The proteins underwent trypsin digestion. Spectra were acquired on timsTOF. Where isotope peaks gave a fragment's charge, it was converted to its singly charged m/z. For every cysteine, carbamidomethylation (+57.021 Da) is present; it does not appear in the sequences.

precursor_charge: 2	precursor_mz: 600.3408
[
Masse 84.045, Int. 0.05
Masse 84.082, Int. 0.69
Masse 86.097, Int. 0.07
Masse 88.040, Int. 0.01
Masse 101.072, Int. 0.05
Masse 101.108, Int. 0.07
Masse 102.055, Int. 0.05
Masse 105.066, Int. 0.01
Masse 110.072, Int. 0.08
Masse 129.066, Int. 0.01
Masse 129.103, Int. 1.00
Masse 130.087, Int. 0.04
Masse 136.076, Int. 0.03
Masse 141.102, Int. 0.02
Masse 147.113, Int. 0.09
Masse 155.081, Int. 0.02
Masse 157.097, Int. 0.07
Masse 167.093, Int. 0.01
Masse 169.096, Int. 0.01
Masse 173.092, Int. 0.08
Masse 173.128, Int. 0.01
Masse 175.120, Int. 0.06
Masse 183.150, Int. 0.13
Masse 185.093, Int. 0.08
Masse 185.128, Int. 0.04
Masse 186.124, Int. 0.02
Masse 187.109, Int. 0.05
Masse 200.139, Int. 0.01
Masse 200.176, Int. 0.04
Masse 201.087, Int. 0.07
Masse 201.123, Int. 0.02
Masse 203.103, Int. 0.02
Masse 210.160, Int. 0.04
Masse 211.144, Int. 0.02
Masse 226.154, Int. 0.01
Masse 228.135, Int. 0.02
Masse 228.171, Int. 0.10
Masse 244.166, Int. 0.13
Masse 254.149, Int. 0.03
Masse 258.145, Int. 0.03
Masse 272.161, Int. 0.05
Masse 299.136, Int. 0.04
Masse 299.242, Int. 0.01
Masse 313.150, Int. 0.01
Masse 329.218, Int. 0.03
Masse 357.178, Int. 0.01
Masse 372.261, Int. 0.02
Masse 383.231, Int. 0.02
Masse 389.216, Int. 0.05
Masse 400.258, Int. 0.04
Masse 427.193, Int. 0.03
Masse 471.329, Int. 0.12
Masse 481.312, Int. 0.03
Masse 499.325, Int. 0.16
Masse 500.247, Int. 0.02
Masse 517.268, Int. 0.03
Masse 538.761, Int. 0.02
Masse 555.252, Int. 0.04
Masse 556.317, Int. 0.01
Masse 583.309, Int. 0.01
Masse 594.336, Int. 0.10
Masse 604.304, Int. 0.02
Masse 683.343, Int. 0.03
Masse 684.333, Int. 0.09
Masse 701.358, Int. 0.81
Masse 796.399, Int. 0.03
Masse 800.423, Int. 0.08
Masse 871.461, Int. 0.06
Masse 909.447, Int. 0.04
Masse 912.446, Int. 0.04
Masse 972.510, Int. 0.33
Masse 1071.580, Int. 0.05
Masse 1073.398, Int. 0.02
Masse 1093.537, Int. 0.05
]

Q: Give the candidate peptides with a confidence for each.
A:
1) KVTAVPSQNQK	very high

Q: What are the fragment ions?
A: 84.045 immonium Q-NH3, 84.082 immonium K-NH3, 101.072 immonium Q, 101.108 a1, 129.103 y1-H2O, 130.087 y1-NH3, 147.113 y1, 200.176 a2, 210.160 b2-H2O, 211.144 b2-NH3, 228.171 b2, 254.149 VTA-H2O internal, 258.145 y2-NH3, 272.161 VTA internal, 313.150 PSQ internal, 329.218 b3, 372.261 a4, 383.231 b4-NH3, 389.216 y3, 400.258 b4, 427.193 PSQN internal, 471.329 a5, 481.312 b5-H2O, 499.325 b5, 500.247 y4-NH3, 517.268 y4, 555.252 PSQNQ internal, 604.304 y5, 683.343 y6-H2O, 684.333 y6-NH3, 701.358 y6, 800.423 y7, 871.461 y8, 972.510 y9, 1071.580 y10

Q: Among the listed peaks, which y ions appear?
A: y1, y3, y4, y5, y6, y7, y8, y9 and y10.